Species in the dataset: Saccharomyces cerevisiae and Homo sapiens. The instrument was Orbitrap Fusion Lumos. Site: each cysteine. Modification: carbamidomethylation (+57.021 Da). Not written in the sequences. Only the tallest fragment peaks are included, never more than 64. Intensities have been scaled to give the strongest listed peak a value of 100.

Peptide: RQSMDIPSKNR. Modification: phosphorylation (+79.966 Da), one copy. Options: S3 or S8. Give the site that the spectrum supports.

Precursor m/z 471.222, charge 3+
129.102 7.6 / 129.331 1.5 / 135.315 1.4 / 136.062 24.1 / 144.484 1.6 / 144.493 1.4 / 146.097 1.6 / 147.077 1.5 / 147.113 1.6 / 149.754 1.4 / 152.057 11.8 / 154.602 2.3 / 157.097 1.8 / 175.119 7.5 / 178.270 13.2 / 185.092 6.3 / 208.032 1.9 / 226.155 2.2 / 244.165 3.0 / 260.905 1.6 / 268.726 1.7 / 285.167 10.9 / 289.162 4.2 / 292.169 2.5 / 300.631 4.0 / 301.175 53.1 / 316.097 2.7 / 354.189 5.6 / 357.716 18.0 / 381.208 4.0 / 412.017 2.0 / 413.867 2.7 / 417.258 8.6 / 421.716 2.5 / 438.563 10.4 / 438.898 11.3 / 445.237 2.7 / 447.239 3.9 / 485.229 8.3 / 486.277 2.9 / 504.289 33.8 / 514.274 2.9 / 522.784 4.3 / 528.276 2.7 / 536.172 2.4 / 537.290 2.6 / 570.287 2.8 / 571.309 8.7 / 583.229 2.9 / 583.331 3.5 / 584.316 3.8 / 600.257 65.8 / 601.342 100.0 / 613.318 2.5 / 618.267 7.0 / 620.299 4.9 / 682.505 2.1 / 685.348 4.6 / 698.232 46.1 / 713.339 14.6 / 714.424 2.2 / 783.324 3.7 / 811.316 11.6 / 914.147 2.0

With the modification at S3, the peptide reads RQS(+79.97)MDIPSKNR. Fits S3, not S8: y5^2+ at 301.175, y5 at 601.342 and b5 at 698.232.

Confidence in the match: near certain
Labelled peaks: 157.097 [internal-PS-28], 175.119 [y1], 185.092 [internal-PS], 285.167 [b2], 289.162 [y2], 292.169 [y5-18^2+], 300.631 [b5-98^2+], 301.175 [y5^2+], 354.189 [b3-98], 357.716 [y6^2+], 417.258 [y3], 438.563 [parent-98^3+], 438.898 [parent-98^3+ M+1], 485.229 [b4-98], 486.277 [y4-18], 504.289 [y4], 570.287 [b10-98^2+], 583.331 [y5-18], 584.316 [y5-17], 600.257 [b5-98], 601.342 [y5], 698.232 [b5], 713.339 [b6-98], 714.424 [y6], 783.324 [a6], 811.316 [b6]